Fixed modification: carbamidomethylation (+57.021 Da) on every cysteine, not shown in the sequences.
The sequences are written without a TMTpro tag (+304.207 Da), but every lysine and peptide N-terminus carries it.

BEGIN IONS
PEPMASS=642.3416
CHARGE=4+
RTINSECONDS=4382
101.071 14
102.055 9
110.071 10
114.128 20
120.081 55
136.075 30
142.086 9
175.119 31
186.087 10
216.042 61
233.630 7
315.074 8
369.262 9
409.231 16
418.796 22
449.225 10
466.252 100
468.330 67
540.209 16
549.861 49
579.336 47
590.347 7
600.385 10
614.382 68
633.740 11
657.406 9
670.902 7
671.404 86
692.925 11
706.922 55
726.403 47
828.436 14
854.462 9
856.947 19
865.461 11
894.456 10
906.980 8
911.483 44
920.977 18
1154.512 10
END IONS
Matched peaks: [(101.07, "Imm-Q"), (102.06, "Imm-E"), (110.07, "Imm-H"), (120.08, "Imm-F"), (136.08, "Imm-Y"), (175.12, "y1"), (186.09, "int NA"), (216.04, "Imm-Y(ph)"), (233.63, "y4^2"), (315.07, "int AY[+79.9663]"), (369.26, "b1^2"), (409.23, "y3"), (418.80, "b2^2"), (449.23, "y4-NH3"), (466.25, "y4"), (468.33, "b3^2"), (549.86, "b4^2"), (579.34, "y5"), (614.38, "b5^2"), (671.40, "b6^2"), (706.92, "b7^2"), (726.40, "y6"), (828.44, "b8^2"), (854.46, "y7"), (856.95, "b9^2"), (894.46, "y8-NH3"), (911.48, "y8"), (920.98, "b10^2"), (1154.51, "y9")]
Candidate sequences:
#1 KVVYENAY[+79.9663]GQFIGPHR (0.99)
PTMs: phosphorylation on Y8
Mass error: -0.7 ppm
Share of listed intensity explained: 89%
Backbone bonds with an ion: 14 of 15
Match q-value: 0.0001
Protein: Thioredoxin reductase 1, cytoplasmic (TXNRD1, Q16881)
Protein positions: 274-289
Measured neutral mass: 2565.337 Da

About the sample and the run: The sample material stems from Homo sapiens. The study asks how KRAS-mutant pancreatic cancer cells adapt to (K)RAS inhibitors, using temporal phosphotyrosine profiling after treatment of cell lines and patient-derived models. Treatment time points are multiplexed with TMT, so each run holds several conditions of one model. The sample: strain: Panc 04.03; material: pancreatic cancer cells. The proteins had been digested by trypsin. Spectra were acquired by HCD fragmentation; the instrument was Orbitrap Exploris 480.